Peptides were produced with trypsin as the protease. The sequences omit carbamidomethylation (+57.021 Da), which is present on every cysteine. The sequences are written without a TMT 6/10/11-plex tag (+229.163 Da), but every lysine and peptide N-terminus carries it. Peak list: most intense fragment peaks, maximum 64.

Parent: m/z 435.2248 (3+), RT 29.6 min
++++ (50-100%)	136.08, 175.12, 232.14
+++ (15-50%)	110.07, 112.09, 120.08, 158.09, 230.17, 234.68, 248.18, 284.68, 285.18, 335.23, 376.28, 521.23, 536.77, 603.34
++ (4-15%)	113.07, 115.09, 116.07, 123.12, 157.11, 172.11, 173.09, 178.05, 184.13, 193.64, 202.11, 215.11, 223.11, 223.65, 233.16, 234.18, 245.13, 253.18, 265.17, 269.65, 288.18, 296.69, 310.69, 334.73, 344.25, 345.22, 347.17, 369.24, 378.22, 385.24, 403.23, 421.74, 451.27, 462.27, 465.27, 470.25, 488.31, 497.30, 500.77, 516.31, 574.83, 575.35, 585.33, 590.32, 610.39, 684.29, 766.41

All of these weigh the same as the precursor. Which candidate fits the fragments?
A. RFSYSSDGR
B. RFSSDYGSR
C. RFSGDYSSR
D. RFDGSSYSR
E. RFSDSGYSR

A

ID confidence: 99%
Annotated peaks: imm(R-NH3) = 112.09 | imm(F) = 120.08 | imm(Y) = 136.08 | y1-H2O = 157.11 | y1-NH3 = 158.09 | y1 = 175.12 | b1++ = 193.64 | y2-NH3 = 215.11 | whole tag = 230.17 | y2 = 232.14 | b3++ = 310.69 | y3 = 347.17 | b6-H2O++ = 470.25 | b2-NH3 = 516.31 | y5 = 521.23 | b7++ = 536.77 | b3-NH3 = 603.34 | y6 = 684.29 | b4-NH3 = 766.41